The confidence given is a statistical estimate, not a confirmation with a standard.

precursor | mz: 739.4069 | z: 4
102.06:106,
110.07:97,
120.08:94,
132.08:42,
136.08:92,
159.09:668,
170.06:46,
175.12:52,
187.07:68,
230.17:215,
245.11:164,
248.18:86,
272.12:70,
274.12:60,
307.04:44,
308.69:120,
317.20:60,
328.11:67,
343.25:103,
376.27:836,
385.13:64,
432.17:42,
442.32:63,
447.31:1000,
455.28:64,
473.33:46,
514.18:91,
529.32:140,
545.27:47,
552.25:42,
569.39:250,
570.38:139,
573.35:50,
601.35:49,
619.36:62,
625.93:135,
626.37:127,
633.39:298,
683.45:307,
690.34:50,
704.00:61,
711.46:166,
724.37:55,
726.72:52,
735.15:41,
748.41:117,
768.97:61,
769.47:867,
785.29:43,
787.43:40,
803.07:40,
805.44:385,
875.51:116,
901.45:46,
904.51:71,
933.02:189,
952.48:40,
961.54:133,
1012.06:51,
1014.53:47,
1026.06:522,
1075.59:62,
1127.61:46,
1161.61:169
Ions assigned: 102.06 (immonium E); 159.09 (immonium W); 187.07 (internal GE); 230.17 (tag ion); 272.12 (internal VGD); 308.69 (y3-NH3++); 317.20 (y3++); 328.11 (internal DPD); 343.25 (b1); 376.27 (y1); 385.13 (internal DGDP); 442.32 (b2); 447.31 (y2); 514.18 (internal PDDGE); 569.39 (b7++); 570.38 (b4); 625.93 (b8++); 633.39 (y3); 683.45 (b9++); 735.15 (precursor-NH3++++); 748.41 (y4); 769.47 (b11++); 787.43 (y5-H2O); 805.44 (y5); 875.51 (b13++); 904.51 (y6); 933.02 (b14++); 961.54 (b15++); 1026.06 (b16++); 1075.59 (b17++); 1161.61 (b19++)
Best candidate: (+229.16)-IVGAPLK(+229.16)IDGDPDDGEVGDWAK(+229.16), probability 99%
PTMs: a TMT 6/10/11-plex tag on the N-terminus, a TMT 6/10/11-plex tag on K7 and a TMT 6/10/11-plex tag on K22; Elemental formula: C124[13C]12H215N28[15N]3O41; Monoisotopic mass: 2953.6005 Da; Precursor mass error: -0.7 ppm; Intensity explained: 77%; Bonds covered: 16 of 21; Neutral mass: 2953.598 Da; Residues whose order the peaks leave open: G3-A4, P5-K7, G10-D11, P12-D13

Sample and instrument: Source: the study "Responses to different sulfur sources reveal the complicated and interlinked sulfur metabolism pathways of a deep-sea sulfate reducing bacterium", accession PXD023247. The sample was sourced from Oceanidesulfovibrio marinus. Sample conditions: run type: fraction series; strain: CS1; material: cells. The peptides result from digestion with trypsin. The peptide ions were fragmented by HCD; the mass spectrometer was Q Exactive Plus.